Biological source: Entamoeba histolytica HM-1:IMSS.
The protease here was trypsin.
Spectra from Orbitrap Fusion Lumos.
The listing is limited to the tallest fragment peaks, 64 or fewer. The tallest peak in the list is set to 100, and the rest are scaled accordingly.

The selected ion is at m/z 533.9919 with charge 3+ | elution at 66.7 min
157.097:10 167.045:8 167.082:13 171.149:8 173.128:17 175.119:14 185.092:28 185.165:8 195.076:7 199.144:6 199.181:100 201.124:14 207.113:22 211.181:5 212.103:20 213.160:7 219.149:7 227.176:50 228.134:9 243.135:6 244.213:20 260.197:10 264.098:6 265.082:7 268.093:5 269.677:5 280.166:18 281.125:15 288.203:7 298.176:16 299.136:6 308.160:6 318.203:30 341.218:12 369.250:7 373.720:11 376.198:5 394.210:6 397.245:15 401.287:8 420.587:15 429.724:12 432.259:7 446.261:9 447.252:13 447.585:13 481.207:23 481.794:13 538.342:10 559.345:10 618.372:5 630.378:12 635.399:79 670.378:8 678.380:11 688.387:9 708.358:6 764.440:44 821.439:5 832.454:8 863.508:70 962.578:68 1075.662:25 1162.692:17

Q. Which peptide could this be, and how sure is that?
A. LLNPSIVVEPHIIR - 99%

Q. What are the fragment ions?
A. {"a2": 199.181, "y5": 635.399, "y7": 863.508, "y8": 962.578, "b2": 227.176, "y6": 764.440, "y5^2+": 318.203, "internal PS": 185.092, "y9": 1075.662, "internal NP": 212.103, "internal PSI-H2O": 280.166, "internal SI-CO": 173.128, "y10": 1162.692, "internal PSI": 298.176, "internal NPS-H2O": 281.125, "internal PSIV": 397.245, "y11^3+": 420.587, "y1": 175.119, "internal SI": 201.124, "y8^2+": 481.794, "internal PS-H2O": 167.082, "y11^2+": 630.378, "b3": 341.218, "y6-H2O^2+": 373.720, "y4": 538.342, "internal PS-CO": 157.097, "internal LN": 228.134, "y3": 401.287, "internal VV-CO": 171.149, "internal IV-CO": 185.165, "y7^2+": 432.259, "y2": 288.203, "internal IV": 213.160, "internal NPS": 299.136, "internal VV": 199.144, "y4^2+": 269.677, "y5-NH3": 618.372}